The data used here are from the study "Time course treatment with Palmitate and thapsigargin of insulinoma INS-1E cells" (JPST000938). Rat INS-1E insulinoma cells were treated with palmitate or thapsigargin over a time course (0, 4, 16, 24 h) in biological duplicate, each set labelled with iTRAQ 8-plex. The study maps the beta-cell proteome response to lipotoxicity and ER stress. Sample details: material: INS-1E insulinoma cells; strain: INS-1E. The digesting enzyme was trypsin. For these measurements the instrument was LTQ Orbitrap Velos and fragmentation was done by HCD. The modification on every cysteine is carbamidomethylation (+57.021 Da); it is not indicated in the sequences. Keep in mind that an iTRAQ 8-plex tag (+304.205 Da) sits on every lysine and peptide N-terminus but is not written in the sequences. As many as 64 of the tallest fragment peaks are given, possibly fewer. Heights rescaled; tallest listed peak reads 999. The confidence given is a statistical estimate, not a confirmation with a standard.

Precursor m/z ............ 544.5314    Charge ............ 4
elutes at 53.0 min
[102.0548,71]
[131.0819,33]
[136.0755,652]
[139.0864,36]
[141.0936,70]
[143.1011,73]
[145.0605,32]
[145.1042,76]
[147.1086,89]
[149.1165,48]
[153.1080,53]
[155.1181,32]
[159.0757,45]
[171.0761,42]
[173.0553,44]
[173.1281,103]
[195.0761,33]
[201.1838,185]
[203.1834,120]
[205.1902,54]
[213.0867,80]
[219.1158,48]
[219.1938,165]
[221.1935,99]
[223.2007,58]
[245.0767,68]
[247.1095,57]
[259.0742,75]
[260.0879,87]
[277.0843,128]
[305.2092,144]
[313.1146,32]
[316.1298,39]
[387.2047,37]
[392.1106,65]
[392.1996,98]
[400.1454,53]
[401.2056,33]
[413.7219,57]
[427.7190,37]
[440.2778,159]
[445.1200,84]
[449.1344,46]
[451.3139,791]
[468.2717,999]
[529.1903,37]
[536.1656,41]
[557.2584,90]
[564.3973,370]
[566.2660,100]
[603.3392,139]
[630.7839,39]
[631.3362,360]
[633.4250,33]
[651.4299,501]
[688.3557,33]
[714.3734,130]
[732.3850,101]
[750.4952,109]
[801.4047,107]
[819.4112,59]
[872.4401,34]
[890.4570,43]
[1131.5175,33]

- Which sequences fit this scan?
  YYTSASGDEM[Oxidation]VSLK
Probability correct: 99%
Not ruled out: none close

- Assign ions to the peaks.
  y(1) at 451.3139, y(2) at 564.3973, y(3) at 651.4299, y(4) at 750.4952, y(13)(4+) at 427.7190, b(1) at 468.2717, b(2) at 631.3362, b(3) at 732.3850, b(4) at 819.4112, y(3)-H2O at 633.4250, b(3)-H2O at 714.3734, b(4)-H2O at 801.4047, b(5)-H2O at 872.4401, b(8)-H2O at 1131.5175, a(1) at 440.2778, a(2) at 603.3392, internal-SA-CO at 131.0819, internal-SG at 145.0605, internal-SA at 159.0757, internal-GD at 173.0553, internal-M[Oxidation]V-CO at 219.1158, internal-DE at 245.0767, internal-M[Oxidation]V at 247.1095, internal-EM[Oxidation]-H2O at 259.0742, internal-SGD at 260.0879, internal-EM[Oxidation] at 277.0843, internal-DEM[Oxidation] at 392.1106, internal-GDEM[Oxidation] at 449.1344, immonium E at 102.0548, immonium Y at 136.0755, whole tag at 305.2092